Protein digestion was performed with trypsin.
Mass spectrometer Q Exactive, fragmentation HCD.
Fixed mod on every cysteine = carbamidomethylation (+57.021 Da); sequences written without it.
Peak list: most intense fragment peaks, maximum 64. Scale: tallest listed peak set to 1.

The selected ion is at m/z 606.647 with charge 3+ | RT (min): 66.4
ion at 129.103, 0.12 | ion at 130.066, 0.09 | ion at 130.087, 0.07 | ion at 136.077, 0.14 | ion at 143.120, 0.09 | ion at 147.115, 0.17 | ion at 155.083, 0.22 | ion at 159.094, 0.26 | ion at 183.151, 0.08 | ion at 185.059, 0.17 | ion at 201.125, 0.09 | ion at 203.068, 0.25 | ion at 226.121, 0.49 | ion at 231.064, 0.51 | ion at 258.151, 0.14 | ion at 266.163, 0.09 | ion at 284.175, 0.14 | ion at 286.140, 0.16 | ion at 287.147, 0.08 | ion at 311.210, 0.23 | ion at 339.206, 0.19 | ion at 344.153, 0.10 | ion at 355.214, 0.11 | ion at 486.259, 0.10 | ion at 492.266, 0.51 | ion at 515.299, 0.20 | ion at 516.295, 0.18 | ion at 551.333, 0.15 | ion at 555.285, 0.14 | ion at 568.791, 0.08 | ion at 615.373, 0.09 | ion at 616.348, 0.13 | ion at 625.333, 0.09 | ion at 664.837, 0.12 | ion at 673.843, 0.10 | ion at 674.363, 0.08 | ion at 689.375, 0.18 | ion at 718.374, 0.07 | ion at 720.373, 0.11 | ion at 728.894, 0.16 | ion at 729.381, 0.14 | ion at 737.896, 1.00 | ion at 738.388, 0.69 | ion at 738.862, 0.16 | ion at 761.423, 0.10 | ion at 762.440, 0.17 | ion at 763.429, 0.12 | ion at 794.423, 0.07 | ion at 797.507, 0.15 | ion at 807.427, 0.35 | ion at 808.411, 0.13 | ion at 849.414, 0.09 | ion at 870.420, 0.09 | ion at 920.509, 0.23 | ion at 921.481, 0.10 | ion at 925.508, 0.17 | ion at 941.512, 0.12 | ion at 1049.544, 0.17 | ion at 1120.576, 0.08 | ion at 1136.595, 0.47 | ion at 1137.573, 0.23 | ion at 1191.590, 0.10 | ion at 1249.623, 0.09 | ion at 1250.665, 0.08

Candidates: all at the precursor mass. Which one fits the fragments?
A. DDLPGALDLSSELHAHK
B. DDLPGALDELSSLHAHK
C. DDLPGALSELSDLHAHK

DDLPGALSELSDLHAHK, option C. Matched ions (b and y): 9 for A, 9 for B and 12 for C.

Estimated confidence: 99%
Ion assignments:
y14²⁺ 737.896
y4 492.266
b2 231.064
internal PGA 226.121
y10 1136.595
y7 807.427
a2 203.068
y8 920.509
internal LPGA 339.206
y13²⁺ 689.375
y9 1049.544
y1 147.115
y14-H2O²⁺ 728.894
y2 284.175
internal PGALSE 555.285
y14-NH3²⁺ 729.381
y1-H2O 129.103
y3 355.214
y6 720.373
b3 344.153
y2-H2O 266.163
y11²⁺ 625.333
y10²⁺ 568.791
y1-NH3 130.087
y15²⁺ 794.423